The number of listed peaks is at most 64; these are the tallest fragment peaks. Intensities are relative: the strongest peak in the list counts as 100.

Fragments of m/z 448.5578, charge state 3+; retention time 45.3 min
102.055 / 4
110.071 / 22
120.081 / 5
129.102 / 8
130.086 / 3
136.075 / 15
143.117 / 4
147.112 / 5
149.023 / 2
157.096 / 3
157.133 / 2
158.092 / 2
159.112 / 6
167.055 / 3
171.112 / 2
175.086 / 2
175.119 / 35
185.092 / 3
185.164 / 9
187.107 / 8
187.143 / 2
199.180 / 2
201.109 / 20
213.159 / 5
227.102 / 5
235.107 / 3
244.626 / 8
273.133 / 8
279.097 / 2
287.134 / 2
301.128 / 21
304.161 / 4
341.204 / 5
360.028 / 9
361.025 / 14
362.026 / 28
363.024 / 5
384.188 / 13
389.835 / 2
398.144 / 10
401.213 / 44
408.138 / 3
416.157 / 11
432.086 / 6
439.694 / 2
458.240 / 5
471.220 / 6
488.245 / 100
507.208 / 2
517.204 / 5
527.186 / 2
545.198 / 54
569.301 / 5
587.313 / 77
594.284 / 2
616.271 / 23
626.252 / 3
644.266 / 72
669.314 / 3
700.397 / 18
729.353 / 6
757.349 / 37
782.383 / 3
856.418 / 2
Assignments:
  175.119 y1 +R
  304.161 y2 +E
  401.213 y3 +P
  201.109 y3++
  488.245 y4 +S
  244.626 y4++
  587.313 y5 +V
  700.397 y6 +L
  301.128 b2 +HY
  416.157 b3 +D
  545.198 b4 +E
  644.266 b5 +V
  757.349 b6 +L
  856.418 b7 +V
  158.092 y1-NH3
  287.134 y2-NH3
  384.188 y3-NH3
  471.220 y4-NH3
  569.301 y5-H2O
  398.144 b3-H2O
  527.186 b4-H2O
  626.252 b5-H2O
  273.133 a2
  517.204 a4
  616.271 a5
  729.353 a6
  157.096 internal SP-CO
  159.112 internal VS-CO
  185.092 internal SP
  185.164 internal VL-CO
  187.107 internal VS
  213.159 internal VL
  227.102 internal PE
  279.097 internal YD
  408.138 internal YDE
  507.208 internal YDEV
  102.055 E immonium
  110.071 H immonium
  136.075 Y immonium
Proposed peptide: HYDEVLVSPER
Certainty: 0.99
PTMs: none; Elemental formula: C59H90N16O20; Precursor mass error: -0.1 ppm; Share of listed intensity explained: 84%; Cleavages seen: 9 of 10; Precursor neutral mass: 1342.652 Da; Stretches of unproven order: H1-Y2

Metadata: Biological source: Marchantia polymorpha. Recorded for this sample: run type: fraction series; material: thallus with rhizoids; pooled conditions: Tak-1, Tak-2, Mpfer-1, Mpmri-1; extract: strong cation exchange fractionation; fraction: SCX fraction 7. For digestion, trypsin was used. Fragmentation: HCD; instrument: Q Exactive Plus.